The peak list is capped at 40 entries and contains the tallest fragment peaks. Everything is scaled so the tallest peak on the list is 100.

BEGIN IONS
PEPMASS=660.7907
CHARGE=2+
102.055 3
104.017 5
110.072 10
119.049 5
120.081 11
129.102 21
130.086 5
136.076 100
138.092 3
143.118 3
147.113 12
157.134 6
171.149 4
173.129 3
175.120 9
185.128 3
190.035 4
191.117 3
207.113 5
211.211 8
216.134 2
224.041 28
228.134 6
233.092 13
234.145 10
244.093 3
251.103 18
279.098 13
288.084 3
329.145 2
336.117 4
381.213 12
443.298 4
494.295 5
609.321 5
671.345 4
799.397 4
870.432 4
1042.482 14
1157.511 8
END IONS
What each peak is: 147.113 y1 +K, 234.145 y2 +S, 381.213 y3 +F, 494.295 y4 +I, 609.321 y5 +D, 799.397 y6 +W[Trp->Kynurenin], 870.432 y7 +A, 1042.482 y9 +GD, 1157.511 y10 +D, 279.098 b2 +YD, 336.117 b3 +G, 129.102 y1-H2O, 130.086 y1-NH3, 216.134 y2-H2O, 251.103 a2, 244.093 internal GDA, 288.084 internal DGD, 120.081 F immonium, 136.076 Y immonium
Suggested sequence: YDGDAW[Trp->Kynurenin]DIFSK, probability 0.90
Modifications: oxidation to kynurenine on W6
Chemical formula: C60H81N13O21
Error: -0.1 ppm
Explained intensity: 66%
Cleavages seen: 10 of 10
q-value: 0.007
Protein: Probable NADH-dependent butanol dehydrogenase 2 (yugK, O05240)
Protein's organism: Bacillus subtilis
Measured neutral mass: 1319.567 Da

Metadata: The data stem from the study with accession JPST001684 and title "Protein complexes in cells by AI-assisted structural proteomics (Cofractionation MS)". Derived from Bacillus subtilis subsp. subtilis str. 168. Sample details: strain: 168. The proteins underwent trypsin digestion. The measurements were made on Q Exactive.